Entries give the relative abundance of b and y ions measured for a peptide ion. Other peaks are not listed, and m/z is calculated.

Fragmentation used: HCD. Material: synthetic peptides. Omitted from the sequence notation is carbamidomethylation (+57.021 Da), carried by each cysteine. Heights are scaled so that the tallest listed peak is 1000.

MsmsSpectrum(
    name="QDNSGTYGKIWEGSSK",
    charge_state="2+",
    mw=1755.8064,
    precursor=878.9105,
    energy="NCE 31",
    ions=[(147.113, 196, "y1"), (234.145, 381, "y2"), (244.093, 309, "b2"), (321.177, 175, "y3"), (358.136, 186, "b3"), (378.198, 855, "y4"), (445.168, 124, "b4"), (502.189, 41, "b5"), (507.241, 598, "y5"), (577.796, 21, "y10 2+"), (603.237, 62, "b6"), (628.320, 31, "y11 2+"), (656.830, 124, "y12 2+"), (693.320, 1000, "y6"), (700.346, 206, "y13 2+"), (757.368, 701, "y14 2+"), (766.300, 93, "b7"), (805.858, 72, "b15 2+"), (806.404, 629, "y7"), (814.881, 237, "y15 2+"), (934.499, 155, "y8"), (951.417, 31, "b9"), (991.521, 763, "y9"), (1064.501, 155, "b10"), (1154.584, 464, "y10"), (1250.580, 62, "b11"), (1255.632, 144, "y11"), (1312.653, 309, "y12"), (1379.623, 72, "b12"), (1399.685, 144, "y13"), (1513.728, 93, "y14")]
)

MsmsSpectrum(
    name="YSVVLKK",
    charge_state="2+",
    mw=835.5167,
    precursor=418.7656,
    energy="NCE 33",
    ions=[(147.113, 300, "y1"), (251.103, 380, "b2"), (275.208, 710, "y2"), (293.718, 40, "y5 2+"), (337.234, 40, "y6 2+"), (350.171, 80, "b3"), (388.292, 530, "y3"), (449.239, 40, "b4"), (487.360, 590, "y4"), (586.429, 570, "y5"), (673.461, 1000, "y6")]
)

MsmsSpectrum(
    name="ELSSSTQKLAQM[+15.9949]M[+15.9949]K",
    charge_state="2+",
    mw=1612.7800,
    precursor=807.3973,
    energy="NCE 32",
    ions=[(147.113, 333, "y1"), (243.134, 1000, "b2"), (294.148, 778, "y2"), (330.166, 167, "b3"), (441.184, 556, "y3"), (569.242, 500, "y4"), (599.302, 167, "y10 2+"), (640.279, 889, "y5"), (642.818, 444, "y11 2+"), (686.334, 889, "y12 2+"), (742.876, 222, "y13 2+"), (753.363, 611, "y6"), (881.458, 500, "y7"), (974.515, 556, "b9"), (1009.517, 222, "y8"), (1045.552, 389, "b10"), (1110.565, 444, "y9"), (1173.611, 222, "b11"), (1197.597, 278, "y10"), (1371.661, 222, "y12")]
)

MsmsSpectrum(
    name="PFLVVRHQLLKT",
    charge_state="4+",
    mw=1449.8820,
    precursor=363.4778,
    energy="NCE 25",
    ions=[(120.066, 268, "y1"), (237.668, 24, "y4 2+"), (245.128, 329, "b2"), (248.160, 305, "y2"), (283.841, 171, "b7 3+"), (301.697, 49, "y5 2+"), (326.527, 244, "b8 3+"), (332.210, 12, "y8 3+"), (356.729, 110, "b6 2+"), (358.213, 183, "b3"), (361.245, 232, "y3"), (365.233, 49, "y9 3+"), (370.227, 24, "y6 2+"), (401.917, 24, "b10 3+"), (402.928, 293, "y10 3+"), (425.258, 427, "b7 2+"), (444.615, 49, "b11 3+"), (448.277, 85, "y7 2+"), (451.950, 561, "y11 3+"), (457.281, 61, "b4"), (474.329, 85, "y4"), (489.288, 476, "b8 2+"), (497.811, 427, "y8 2+"), (545.830, 305, "b9 2+"), (547.346, 1000, "y9 2+"), (602.372, 134, "b10 2+"), (603.888, 195, "y10 2+"), (712.450, 110, "b6"), (849.509, 37, "b7")]
)

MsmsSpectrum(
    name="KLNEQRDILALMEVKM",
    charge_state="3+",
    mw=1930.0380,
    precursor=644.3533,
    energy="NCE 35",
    ions=[(150.058, 360, "y1"), (242.186, 80, "b2"), (278.153, 920, "y2"), (377.222, 160, "y3"), (442.733, 280, "b7 2+"), (485.272, 80, "b4"), (499.275, 200, "b8 2+"), (506.264, 80, "y4"), (555.817, 280, "b9 2+"), (591.336, 960, "b10 2+"), (637.305, 80, "y5"), (647.878, 1000, "b11 2+"), (713.398, 360, "b12 2+"), (777.919, 560, "b13 2+"), (821.426, 80, "y7"), (827.453, 120, "b14 2+"), (845.437, 120, "y14 2+"), (901.979, 80, "y15 2+"), (997.543, 40, "b8"), (1110.627, 40, "b9"), (1181.664, 80, "b10"), (1294.748, 80, "b11")]
)

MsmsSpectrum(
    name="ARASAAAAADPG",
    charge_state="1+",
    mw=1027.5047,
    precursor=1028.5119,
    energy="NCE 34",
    ions=[(173.092, 20, "y2"), (228.146, 20, "b2"), (599.326, 10, "b7"), (670.363, 10, "b8"), (741.400, 20, "b9"), (856.427, 1000, "b10")]
)

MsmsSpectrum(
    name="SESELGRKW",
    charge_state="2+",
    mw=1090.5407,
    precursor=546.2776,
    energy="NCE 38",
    ions=[(205.097, 60, "y1"), (217.082, 880, "b2"), (304.114, 130, "b3"), (330.203, 90, "y5 2+"), (333.192, 80, "y2"), (394.724, 30, "y6 2+"), (433.157, 40, "b4"), (438.240, 210, "y7 2+"), (489.293, 40, "y3"), (502.762, 40, "y8 2+"), (546.315, 650, "y4"), (659.399, 750, "y5"), (759.363, 20, "b7"), (788.441, 270, "y6"), (875.473, 1000, "y7"), (887.458, 60, "b8"), (1004.516, 20, "y8")]
)